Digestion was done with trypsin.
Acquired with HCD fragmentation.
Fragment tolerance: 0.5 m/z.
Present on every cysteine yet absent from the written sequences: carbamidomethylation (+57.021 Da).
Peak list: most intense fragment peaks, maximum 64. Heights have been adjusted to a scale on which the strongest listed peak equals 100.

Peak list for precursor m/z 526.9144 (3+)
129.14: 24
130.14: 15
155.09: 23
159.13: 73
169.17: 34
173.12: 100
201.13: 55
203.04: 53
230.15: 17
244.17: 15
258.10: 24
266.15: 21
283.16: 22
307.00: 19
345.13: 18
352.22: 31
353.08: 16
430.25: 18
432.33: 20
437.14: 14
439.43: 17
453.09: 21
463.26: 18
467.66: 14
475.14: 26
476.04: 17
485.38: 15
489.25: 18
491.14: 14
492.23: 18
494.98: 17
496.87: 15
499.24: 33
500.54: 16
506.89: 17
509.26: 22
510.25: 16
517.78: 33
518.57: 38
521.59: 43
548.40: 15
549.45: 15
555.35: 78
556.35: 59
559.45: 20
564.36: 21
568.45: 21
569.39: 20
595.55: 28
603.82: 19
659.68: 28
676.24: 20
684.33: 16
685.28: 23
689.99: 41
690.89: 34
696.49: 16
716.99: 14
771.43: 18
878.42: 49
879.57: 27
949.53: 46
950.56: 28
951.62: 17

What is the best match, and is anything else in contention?
AEGDAWASDQKLCK
Confidence: 99%

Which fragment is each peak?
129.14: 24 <y1-18>
130.14: 15 <unassigned>
155.09: 23 <unassigned>
159.13: 73 <imm. W>
169.17: 34 <unassigned>
173.12: 100 <a2>
201.13: 55 <b2>
203.04: 53 <unassigned>
230.15: 17 <a3>
244.17: 15 <unassigned>
258.10: 24 <b3>
266.15: 21 <unassigned>
283.16: 22 <unassigned>
307.00: 19 <y2>
345.13: 18 <unassigned>
352.22: 31 <unassigned>
353.08: 16 <unassigned>
430.25: 18 <unassigned>
432.33: 20 <unassigned>
437.14: 14 <unassigned>
439.43: 17 <unassigned>
453.09: 21 <unassigned>
463.26: 18 <unassigned>
467.66: 14 <unassigned>
475.14: 26 <y8(2+)>
476.04: 17 <unassigned>
485.38: 15 <unassigned>
489.25: 18 <unassigned>
491.14: 14 <unassigned>
492.23: 18 <unassigned>
494.98: 17 <unassigned>
496.87: 15 <unassigned>
499.24: 33 <unassigned>
500.54: 16 <unassigned>
506.89: 17 <unassigned>
509.26: 22 <unassigned>
510.25: 16 <unassigned>
517.78: 33 <unassigned>
518.57: 38 <unassigned>
521.59: 43 <unassigned>
548.40: 15 <y4>
549.45: 15 <unassigned>
555.35: 78 <unassigned>
556.35: 59 <unassigned>
559.45: 20 <unassigned>
564.36: 21 <unassigned>
568.45: 21 <y9(2+)>
569.39: 20 <unassigned>
595.55: 28 <unassigned>
603.82: 19 <y10(2+)>
659.68: 28 <unassigned>
676.24: 20 <y5>
684.33: 16 <unassigned>
685.28: 23 <unassigned>
689.99: 41 <y12(2+)>
690.89: 34 <unassigned>
696.49: 16 <unassigned>
716.99: 14 <b13(2+)>
771.43: 18 <unassigned>
878.42: 49 <y7>
879.57: 27 <y7 iso1>
949.53: 46 <y8>
950.56: 28 <y8 iso1>
951.62: 17 <unassigned>

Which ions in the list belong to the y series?
y2, y4, y5, y7, y8, y9, y10 and y12.

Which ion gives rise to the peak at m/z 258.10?
The peak at m/z 258.10 is b3: the first 3 residues (AEG), charge 1+.

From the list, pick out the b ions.
b2, b3 and b13.

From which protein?
Pro-epidermal growth factor (EGF, Q00968), residues 306 to 319; it is shared, with other genes numbering 4.